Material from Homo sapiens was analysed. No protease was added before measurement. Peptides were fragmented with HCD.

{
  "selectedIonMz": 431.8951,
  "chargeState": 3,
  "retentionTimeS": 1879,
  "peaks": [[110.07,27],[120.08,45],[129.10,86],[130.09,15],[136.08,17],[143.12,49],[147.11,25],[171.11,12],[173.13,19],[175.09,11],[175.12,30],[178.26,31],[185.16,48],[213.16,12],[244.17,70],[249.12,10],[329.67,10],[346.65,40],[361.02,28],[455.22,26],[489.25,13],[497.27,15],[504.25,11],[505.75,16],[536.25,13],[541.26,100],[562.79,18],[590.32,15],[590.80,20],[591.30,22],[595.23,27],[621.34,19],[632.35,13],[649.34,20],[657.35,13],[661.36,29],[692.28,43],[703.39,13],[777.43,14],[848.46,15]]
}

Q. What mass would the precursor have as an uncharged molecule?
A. A neutral mass of 1292.663 Da follows from (m/z − 1.00728) × 3.

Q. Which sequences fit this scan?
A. LVATHDYYRR, 99%

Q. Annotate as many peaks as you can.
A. immonium H at 110.07, immonium Y at 136.08, y1 at 175.12, a2 at 185.16, b2 at 213.16, y6++ at 455.22, y7++ at 505.75, y8++ at 541.26, y9++ at 590.80, y9++ iso1 at 591.30, y4 at 657.35

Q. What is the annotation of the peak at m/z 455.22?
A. The ion observed at m/z 455.22 is y6++. It represents the last 6 residues (HDYYRR), charge 2+.